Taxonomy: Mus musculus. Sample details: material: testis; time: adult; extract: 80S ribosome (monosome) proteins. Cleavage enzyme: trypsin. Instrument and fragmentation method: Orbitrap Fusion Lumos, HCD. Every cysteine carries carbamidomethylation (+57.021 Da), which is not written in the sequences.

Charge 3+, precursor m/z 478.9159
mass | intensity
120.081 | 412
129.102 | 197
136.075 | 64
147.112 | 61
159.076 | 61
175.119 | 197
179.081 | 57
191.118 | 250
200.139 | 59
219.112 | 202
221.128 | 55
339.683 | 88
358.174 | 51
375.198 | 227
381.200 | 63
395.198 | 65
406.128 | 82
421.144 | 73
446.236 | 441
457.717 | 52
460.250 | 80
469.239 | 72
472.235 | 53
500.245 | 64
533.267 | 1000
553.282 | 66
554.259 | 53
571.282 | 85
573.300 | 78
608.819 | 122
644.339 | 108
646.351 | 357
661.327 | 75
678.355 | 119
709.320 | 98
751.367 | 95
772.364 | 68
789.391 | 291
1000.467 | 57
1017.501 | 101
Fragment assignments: y1 (175.119), y3 (375.198), y4 (446.236), y5 (533.267), y6 (646.351), y10 (1017.501), y11++ (573.300), y12++ (608.819), y13++ (644.339), b2 (219.112), b7 (661.327), b8 (789.391), b8++ (395.198), y3-NH3 (358.174), y10-NH3 (1000.467), y10-H2O++ (500.245), b8-NH3 (772.364), a2 (191.118), internal-SA (159.076), internal-AK (200.139), F immonium (120.081)
Putative IDs:
  FAAKGEGQLSAAER (prob. 0.99)
Calculated mass: 1433.7263 Da; Precursor error: -0.3 ppm; Share of listed intensity explained: 74%; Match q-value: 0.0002; Source protein: Elongation factor 2 (Eef2, P58252); Position in protein: 236-249; Taxon: Mus musculus; Measured neutral mass: 1433.726 Da; Order not fixed by the main ion series: G5-G7, A12-E13